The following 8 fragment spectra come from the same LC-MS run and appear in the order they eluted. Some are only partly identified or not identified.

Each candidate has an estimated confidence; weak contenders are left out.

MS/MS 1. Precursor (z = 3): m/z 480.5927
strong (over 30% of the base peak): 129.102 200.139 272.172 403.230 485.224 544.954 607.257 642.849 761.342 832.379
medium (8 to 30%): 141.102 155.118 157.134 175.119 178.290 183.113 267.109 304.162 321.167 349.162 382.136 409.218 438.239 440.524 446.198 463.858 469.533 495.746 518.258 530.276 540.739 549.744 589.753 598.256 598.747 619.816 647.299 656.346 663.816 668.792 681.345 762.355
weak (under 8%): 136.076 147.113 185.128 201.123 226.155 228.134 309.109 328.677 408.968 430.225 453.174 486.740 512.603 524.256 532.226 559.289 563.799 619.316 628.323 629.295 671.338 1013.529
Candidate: LAENKDLPQQQR
Reliability: 0.90
PTMs: none
Monoisotopic mass: 1438.7528 Da
Bonds covered: 6 of 11
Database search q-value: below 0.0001
Precursor neutral mass: 1438.756 Da
Order not fixed by the main ion series: L1-A2, N4-D6
Marked peaks: 157.134 a2, 175.119 y1, 185.128 b2, 328.677 y5²⁺, 559.289 y4, 563.799 y9²⁺, 619.316 y10-H2O²⁺, 619.816 y10-H2O²⁺+i, 628.323 y10²⁺, 656.346 y5, 671.338 b6
Probable second peptide in the scan: NIDEHANEDVER (3+, m/z 480.88): 228.134 b2, 304.162 y2, 403.230 y3, 518.258 y4, 647.299 y5, 761.342 y6, 832.379 y7

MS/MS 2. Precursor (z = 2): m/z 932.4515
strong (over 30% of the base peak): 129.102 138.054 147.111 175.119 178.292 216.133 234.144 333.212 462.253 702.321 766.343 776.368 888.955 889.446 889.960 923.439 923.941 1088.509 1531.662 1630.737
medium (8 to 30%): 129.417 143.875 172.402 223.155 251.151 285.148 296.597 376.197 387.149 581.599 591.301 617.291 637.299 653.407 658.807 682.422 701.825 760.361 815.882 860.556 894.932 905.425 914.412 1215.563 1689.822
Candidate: SKEDRETLEGQEEVSK
Reliability: 0.99
PTMs: none
Monoisotopic mass: 1862.8858 Da
Bonds covered: 9 of 15
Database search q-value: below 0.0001
Precursor neutral mass: 1862.888 Da
Order not fixed by the main ion series: S1-K2, D4-L8, G10-Q11
Marked peaks: 129.102 y1-H2O, 147.111 y1, 216.133 b2, 234.144 y2, 333.212 y3, 387.149 internal-QEE, 462.253 y4, 591.301 y5, 637.299 b11²⁺, 701.825 b12²⁺, 702.321 y6-NH3, 760.361 y13²⁺, 766.343 b13²⁺, 776.368 y7, 815.882 b14²⁺, 905.425 y8, 923.439 p-H2O²⁺, 923.941 p-NH3²⁺, 1088.509 b9, 1531.662 b13, 1630.737 b14

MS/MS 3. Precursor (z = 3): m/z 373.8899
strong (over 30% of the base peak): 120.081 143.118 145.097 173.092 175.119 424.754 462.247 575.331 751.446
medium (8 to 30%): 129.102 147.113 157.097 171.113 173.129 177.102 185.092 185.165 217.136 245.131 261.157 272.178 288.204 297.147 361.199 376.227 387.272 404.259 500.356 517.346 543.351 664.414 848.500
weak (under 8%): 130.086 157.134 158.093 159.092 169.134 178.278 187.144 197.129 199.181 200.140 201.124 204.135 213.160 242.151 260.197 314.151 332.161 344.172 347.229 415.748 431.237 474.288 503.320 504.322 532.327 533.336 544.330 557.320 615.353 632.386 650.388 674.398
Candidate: TAVPSFLTKR
Reliability: 0.99
PTMs: none
Monoisotopic mass: 1118.6448 Da
Bonds covered: 7 of 9
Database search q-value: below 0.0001
Precursor neutral mass: 1118.648 Da
Order not fixed by the main ion series: T1-A2, T8-K9
Marked peaks: 120.081 immonium F, 145.097 a2, 158.093 y1-NH3, 173.092 b2, 175.119 y1, 314.151 internal-PSF-H2O, 332.161 internal-PSF, 376.227 y6²⁺, 404.259 y3, 415.748 y7-H2O²⁺, 424.754 y7²⁺, 474.288 y8²⁺, 517.346 y4, 664.414 y5, 751.446 y6, 848.500 y7

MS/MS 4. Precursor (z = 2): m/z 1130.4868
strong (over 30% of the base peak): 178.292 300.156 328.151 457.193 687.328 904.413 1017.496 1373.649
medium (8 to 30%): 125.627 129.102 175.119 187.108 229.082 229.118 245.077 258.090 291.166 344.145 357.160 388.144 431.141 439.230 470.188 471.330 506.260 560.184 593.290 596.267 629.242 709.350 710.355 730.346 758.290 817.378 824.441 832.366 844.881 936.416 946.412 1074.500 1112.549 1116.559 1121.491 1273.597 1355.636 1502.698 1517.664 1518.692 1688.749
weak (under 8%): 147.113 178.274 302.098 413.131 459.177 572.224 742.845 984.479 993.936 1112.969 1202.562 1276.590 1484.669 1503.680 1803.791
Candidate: [Acetyl]-ADVEDGEEPC[Carbamidomethyl]VLSSHSGSAGSK
Reliability: 0.99
PTMs: acetylation on the N-terminus and carbamidomethylation on C10
Monoisotopic mass: 2258.9597 Da
Bonds covered: 17 of 21
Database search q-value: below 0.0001
Precursor neutral mass: 2258.959 Da
Order not fixed by the main ion series: A1-D2, G17-A19, G20-S21
Marked peaks: 129.102 y1-H2O, 147.113 y1, 229.082 b2, 229.118 internal-VE, 245.077 internal-ED, 258.090 internal-PC[Carbamidomethyl], 291.166 y3, 300.156 a3, 302.098 internal-EDG, 328.151 b3, 344.145 internal-DVE, 357.160 internal-PC[Carbamidomethyl]V, 431.141 internal-EDGE, 457.193 b4, 506.260 y6, 572.224 b5, 593.290 y7, 629.242 b6, 687.328 y14²⁺, 730.346 y8, 742.845 y15-H2O²⁺, 758.290 b7, 817.378 y9, 844.881 y17²⁺, 904.413 y10, 1017.496 y11, 1116.559 y12, 1121.491 p-H2O²⁺, 1276.590 y13, 1355.636 y14-H2O, 1373.649 y14, 1484.669 y15-H2O, 1502.698 y15, 1688.749 y17, 1803.791 y18

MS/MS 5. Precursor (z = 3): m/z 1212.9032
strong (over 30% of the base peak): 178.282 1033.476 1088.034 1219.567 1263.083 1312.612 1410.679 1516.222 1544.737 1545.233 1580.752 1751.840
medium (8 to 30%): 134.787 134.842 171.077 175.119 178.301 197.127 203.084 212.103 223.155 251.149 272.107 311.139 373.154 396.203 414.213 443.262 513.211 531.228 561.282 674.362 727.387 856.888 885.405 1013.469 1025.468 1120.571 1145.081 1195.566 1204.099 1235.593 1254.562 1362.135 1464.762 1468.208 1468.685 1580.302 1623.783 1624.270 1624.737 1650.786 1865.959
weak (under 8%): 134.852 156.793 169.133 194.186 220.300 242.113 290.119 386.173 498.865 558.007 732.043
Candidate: MASTSAGPNPVVSPFQPAQGPSGYC[Carbamidomethyl]MTATPTQSRR
Reliability: 0.90
PTMs: carbamidomethylation on C25
Monoisotopic mass: 3635.6919 Da
Bonds covered: 14 of 34
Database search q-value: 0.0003
Precursor neutral mass: 3635.688 Da
Order not fixed by the main ion series: M1-A2, S5-A6, P8-N9, P14-Q16, P17-Q19, P21-R34
Marked peaks: 169.133 internal-PV-CO, 175.119 y1, 197.127 internal-PV, 203.084 b2, 212.103 internal-PN, 242.113 internal-GPS, 272.107 b3-H2O, 290.119 b3, 373.154 b4-H2O, 531.228 b6-H2O, 727.387 y6-NH3, 856.888 y15²⁺, 885.405 y16²⁺, 1013.469 b11, 1033.476 y19²⁺, 1219.567 y22²⁺, 1254.562 y23-NH3²⁺, 1263.083 y23²⁺, 1312.612 y24²⁺, 1362.135 y25²⁺, 1410.679 y26²⁺, 1516.222 y28²⁺, 1544.737 y29²⁺, 1545.233 y29²⁺+i, 1623.783 y31²⁺, 1650.786 b17-H2O

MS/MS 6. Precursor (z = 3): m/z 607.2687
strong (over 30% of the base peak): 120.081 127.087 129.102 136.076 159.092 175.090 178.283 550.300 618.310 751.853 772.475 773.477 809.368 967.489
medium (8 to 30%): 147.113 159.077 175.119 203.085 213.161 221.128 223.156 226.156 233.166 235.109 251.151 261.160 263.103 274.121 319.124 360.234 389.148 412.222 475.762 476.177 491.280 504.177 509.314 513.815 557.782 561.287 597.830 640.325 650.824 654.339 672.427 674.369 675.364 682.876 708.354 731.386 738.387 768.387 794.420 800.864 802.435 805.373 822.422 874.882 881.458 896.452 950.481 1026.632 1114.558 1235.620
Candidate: AMDSDWFAQNYMGRK
Reliability: 0.99
PTMs: none
Monoisotopic mass: 1818.7818 Da
Bonds covered: 12 of 14
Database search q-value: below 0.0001
Precursor neutral mass: 1818.784 Da
Order not fixed by the main ion series: S4-D5, G13-R14
Marked peaks: 120.081 immonium F, 129.102 y1-H2O, 136.076 immonium Y, 147.113 y1, 159.092 immonium W, 175.090 a2, 203.085 b2, 360.234 y3, 389.148 internal-SDW, 491.280 y4, 504.177 internal-DSDW, 557.782 y9²⁺, 650.824 y10²⁺, 654.339 y5, 751.853 y12²⁺, 768.387 y6, 800.864 y13-NH3²⁺, 809.368 y13²⁺, 874.882 y14²⁺, 896.452 y7, 967.489 y8, 1114.558 y9

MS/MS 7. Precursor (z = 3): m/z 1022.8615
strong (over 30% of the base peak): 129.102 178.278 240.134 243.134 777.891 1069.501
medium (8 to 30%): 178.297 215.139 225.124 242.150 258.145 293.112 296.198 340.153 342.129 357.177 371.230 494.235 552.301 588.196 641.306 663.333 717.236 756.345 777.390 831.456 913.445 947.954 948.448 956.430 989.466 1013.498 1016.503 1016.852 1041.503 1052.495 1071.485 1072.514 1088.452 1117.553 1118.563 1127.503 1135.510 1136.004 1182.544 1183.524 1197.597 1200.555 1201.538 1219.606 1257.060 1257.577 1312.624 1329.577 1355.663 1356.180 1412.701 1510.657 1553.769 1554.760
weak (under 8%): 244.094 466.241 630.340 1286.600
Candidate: ELLESLPGPC[Carbamidomethyl]TPQRLLNWMLALAC[Carbamidomethyl]QR
Reliability: 0.60
Competing matches: another sequence or form [0.40]
Precursor neutral mass: 3065.563 Da
Marked peaks: 215.139 a2, 225.124 b2-H2O, 243.134 b2, 831.456 y7, 1016.852 p-H2O³⁺, 1118.563 b19²⁺, 1197.597 b11, 1356.180 y23²⁺, 1412.701 y24²⁺

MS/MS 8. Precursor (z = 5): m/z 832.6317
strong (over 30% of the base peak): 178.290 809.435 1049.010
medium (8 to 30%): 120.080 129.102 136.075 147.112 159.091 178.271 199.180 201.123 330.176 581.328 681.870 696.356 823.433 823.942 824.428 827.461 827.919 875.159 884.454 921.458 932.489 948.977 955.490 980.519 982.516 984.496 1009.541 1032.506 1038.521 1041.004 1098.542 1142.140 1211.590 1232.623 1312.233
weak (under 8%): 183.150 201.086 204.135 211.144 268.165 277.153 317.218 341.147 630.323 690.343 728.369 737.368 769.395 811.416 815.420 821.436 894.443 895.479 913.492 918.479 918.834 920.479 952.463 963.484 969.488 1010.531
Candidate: LYSVHQEGNKNVGLDIEAEVPAVKDMLEASILDTYLGK
Reliability: 0.90
PTMs: none
Monoisotopic mass: 4158.1195 Da
Bonds covered: 15 of 37
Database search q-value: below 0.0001
Precursor neutral mass: 4158.122 Da
Order not fixed by the main ion series: L1-Y2, S3-Q6, E7-D15, P21-A29, S30-I31, T34-Y35
Marked peaks: 129.102 y1-H2O, 136.075 immonium Y, 147.112 y1, 204.135 y2, 268.165 internal-VPA, 277.153 b2, 317.218 y3, 581.328 y5, 696.356 y6, 728.369 b6, 809.435 y7, 827.919 b15²⁺, 884.454 b16²⁺, 948.977 b17²⁺, 982.516 y18²⁺, 984.496 b18²⁺, 1009.541 y9, 1049.010 b19²⁺, 1098.542 b20²⁺

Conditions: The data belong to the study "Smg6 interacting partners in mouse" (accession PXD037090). Organism(s): Mus musculus. Conditions of this sample: material: chromatoid body from testis; genotype: Smg6 germ-cell conditional knockout (Ngn3-Cre); extract: DDX4 immunoprecipitation (chromatoid body isolation). Proteins were subjected to digestion with trypsin. Spectra from LTQ Orbitrap Elite, fragmentation method HCD.